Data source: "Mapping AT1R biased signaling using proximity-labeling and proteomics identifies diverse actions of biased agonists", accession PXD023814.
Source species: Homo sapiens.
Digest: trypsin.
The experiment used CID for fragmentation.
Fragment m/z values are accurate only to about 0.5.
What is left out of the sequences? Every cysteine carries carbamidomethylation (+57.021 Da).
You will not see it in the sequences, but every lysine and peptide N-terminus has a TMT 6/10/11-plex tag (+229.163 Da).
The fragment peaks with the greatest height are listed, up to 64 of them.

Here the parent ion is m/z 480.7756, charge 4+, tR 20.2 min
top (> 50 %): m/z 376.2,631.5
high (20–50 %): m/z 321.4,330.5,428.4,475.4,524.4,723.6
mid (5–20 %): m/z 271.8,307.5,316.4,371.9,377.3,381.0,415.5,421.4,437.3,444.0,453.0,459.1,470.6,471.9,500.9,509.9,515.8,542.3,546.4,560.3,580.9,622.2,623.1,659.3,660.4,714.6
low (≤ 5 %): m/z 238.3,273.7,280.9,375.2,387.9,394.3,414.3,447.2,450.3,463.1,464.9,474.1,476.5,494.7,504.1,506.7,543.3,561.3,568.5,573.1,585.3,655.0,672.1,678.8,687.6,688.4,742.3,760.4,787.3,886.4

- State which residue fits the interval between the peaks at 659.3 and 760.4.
  Observed 101.1, residue mass 101.0, matched to threonine (T).

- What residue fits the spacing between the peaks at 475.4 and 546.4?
  The peaks are 71.0 apart, matching alanine (A) with residue mass 71.0.

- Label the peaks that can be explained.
  - 330.5: b4++ or y4++
- 376.2: y1
- 377.3: y1 isotope
- 381.0: b5++
- 437.3: b6++
- 471.9: b7-H2O++ or y7-H2O++
- 475.4: y2
- 476.5: y2 isotope
- 524.4: y8++
- 542.3: b3-H2O
- 546.4: y3
- 560.3: b3
- 561.3: b3 isotope
- 580.9: y9++
- 631.5: y10++
- 659.3: b4
- 723.6: b12++
- 760.4: b5

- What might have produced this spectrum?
  TQTVTISDNANAVK (99%)

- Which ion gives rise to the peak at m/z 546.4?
  The ion y3 gives the peak at m/z 546.4; it corresponds to the last 3 residues (AVK), charge 1+.

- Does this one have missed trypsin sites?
  There are none.